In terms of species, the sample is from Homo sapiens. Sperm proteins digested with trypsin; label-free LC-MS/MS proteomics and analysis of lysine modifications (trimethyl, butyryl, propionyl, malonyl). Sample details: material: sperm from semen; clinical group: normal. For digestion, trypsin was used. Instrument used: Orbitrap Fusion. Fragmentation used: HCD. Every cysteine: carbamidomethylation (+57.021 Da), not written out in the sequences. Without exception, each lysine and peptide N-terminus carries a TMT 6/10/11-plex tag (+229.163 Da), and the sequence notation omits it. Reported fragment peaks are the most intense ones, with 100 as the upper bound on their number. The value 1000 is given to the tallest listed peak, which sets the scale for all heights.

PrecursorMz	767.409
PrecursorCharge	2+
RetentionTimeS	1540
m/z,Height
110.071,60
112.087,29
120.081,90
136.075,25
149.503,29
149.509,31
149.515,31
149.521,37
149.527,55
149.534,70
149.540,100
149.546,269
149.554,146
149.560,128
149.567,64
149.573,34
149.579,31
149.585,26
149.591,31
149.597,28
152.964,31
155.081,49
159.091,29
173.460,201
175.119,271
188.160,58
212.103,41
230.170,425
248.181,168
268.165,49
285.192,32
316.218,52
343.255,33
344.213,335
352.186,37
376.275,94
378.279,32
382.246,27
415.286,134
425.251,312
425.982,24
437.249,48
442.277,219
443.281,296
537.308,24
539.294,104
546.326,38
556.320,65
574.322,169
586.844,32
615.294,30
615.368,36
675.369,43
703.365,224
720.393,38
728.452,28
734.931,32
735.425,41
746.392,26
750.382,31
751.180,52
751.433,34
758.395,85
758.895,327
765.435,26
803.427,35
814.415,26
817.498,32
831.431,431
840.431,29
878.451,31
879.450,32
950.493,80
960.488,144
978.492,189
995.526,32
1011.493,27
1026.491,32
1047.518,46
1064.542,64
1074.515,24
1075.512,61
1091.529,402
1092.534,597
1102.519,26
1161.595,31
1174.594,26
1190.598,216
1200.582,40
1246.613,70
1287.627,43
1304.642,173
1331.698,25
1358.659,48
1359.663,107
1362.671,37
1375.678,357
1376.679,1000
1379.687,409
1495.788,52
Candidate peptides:
1. NVMEQFNPGLR | 0.99
Modifications: only the fixed ones
Monoisotopic mass: 1532.7972 Da
Intensity explained: 53%
From protein: BAR/IMD domain-containing adapter protein 2-like 1 (BAIAP2L1, Q9UHR4)
Species: Homo sapiens
Explained peaks: y1 at 175.119, y4 at 442.277, y5 at 556.320, y8 at 960.488, y9 at 1091.529, y10 at 1190.598, b1 at 344.213, b2 at 443.281, b3 at 574.322, b4 at 703.365, b5 at 831.431, b6 at 978.492, b7 at 1092.534, b9 at 1246.613, y4-NH3 at 425.251, y5-NH3 at 539.294, y7-NH3 at 814.415, b7-H2O at 1074.515, b7-NH3 at 1075.512, a1 at 316.218, a2 at 415.286, a3 at 546.326, a4 at 675.369, a5 at 803.427, a6 at 950.493, a7 at 1064.542, p-H2O²⁺ at 758.395, p-NH3²⁺ at 758.895, int(PG) at 155.081, int(NP) at 212.103, int(PGL) at 268.165, immonium R-NH3 at 112.087, immonium F at 120.081, cleaved tag at 230.170